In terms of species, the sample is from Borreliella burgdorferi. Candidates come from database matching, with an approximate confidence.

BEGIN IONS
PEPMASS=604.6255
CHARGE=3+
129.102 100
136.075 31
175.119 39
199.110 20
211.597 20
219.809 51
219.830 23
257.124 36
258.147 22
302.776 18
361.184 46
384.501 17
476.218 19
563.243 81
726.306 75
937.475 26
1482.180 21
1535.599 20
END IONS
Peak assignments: none made
Sequences that fit: unidentified
Neutral mass: 1810.855 Da